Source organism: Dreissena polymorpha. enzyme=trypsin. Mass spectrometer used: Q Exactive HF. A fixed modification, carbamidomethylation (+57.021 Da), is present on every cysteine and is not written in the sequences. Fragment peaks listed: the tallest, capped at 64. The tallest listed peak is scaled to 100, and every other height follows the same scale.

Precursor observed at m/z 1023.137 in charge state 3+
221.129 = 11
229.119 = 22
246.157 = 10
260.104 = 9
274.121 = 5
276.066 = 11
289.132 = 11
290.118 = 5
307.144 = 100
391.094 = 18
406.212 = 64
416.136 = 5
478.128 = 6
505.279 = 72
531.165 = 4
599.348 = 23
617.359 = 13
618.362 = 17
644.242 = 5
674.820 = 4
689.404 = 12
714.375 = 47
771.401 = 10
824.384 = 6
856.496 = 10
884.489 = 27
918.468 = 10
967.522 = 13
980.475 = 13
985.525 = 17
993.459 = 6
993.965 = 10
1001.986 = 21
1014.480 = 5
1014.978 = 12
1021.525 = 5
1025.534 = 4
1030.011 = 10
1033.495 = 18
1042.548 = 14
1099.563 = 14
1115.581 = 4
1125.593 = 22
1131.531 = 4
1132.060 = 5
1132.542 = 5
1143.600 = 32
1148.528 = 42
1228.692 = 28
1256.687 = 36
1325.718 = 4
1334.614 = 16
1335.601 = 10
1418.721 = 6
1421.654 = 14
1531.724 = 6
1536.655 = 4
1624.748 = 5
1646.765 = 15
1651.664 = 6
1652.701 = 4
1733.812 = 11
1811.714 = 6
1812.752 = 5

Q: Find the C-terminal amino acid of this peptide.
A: It is lysine (K).

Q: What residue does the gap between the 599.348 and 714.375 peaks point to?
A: That is a gap of 115.027, so it matches asparagine (N) with deamidation (residue mass 115.027).

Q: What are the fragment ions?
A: y2 at 307.144 | y3 at 406.212 | y4 at 505.279 | y5 at 618.362 | y6 at 689.404 | y8 at 918.468 | y9 at 1033.495 | y10 at 1148.528 | y11 at 1334.614 | y12 at 1421.654 | y13 at 1536.655 | y14 at 1651.664 | y15 at 1811.714 | b2 at 229.119 | b5 at 599.348 | b6 at 714.375 | b7 at 771.401 | b8 at 884.489 | b9 at 985.525 | b10 at 1042.548 | b11 at 1143.600 | b12 at 1256.687 | b14 at 1531.724 | b15 at 1646.765 | b16 at 1733.812 | y2-H2O at 289.132 | y2-NH3 at 290.118 | b9-H2O at 967.522 | b10-NH3 at 1025.534 | b11-H2O at 1125.593 | a12 at 1228.692 | internal VC at 260.104 | internal IC at 274.121 | internal CD at 276.066 | internal CDD at 391.094

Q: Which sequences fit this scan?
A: VEITRN(deam)GLTGTICDDSWDDNDAIVVCK (confidence 0.98)

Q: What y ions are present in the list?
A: y2, y3, y4, y5, y6, y8, y9, y10, y11, y12, y13, y14 and y15.

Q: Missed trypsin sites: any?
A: Cleavage did not occur after R5; the total is 1.

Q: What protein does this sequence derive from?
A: SRCR domain-containing protein (DPMN_026702, A0A9D4LTW9), residues 212 to 238.

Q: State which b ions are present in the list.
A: b2, b5, b6, b7, b8, b9, b10, b11, b12, b14, b15 and b16.